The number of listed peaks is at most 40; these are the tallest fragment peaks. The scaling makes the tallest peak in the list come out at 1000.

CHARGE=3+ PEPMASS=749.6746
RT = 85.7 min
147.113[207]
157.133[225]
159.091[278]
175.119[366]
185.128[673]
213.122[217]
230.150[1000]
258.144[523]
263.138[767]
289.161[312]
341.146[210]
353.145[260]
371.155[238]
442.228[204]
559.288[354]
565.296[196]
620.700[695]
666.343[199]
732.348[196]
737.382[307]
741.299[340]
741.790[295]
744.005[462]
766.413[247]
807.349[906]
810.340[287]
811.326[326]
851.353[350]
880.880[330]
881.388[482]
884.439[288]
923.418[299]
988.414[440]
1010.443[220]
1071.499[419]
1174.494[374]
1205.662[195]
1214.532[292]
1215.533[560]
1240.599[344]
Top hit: QTTGVFPQDVWHC[Carbamidomethyl]EIC[Carbamidomethyl]NR (strong)
Elemental formula: C96H143N29O30S2
Cleavages seen: 7 of 17
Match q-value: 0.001
Observed mass: 2246.002 Da
Peak labels: 807.349: y12++, 258.144: int(TGV), 881.388: y13++ 13C, 744.005: parent-NH3+++, 988.414: y7, 1174.494: y8, 175.119: y1, 851.353: y6, 880.880: y13++, 289.161: y2, 159.091: imm(W), 371.155: b4-NH3, 341.146: int(PQD)

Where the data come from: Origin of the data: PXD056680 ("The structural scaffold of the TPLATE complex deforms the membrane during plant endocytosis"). The material is from Arabidopsis thaliana. The digesting enzyme was trypsin.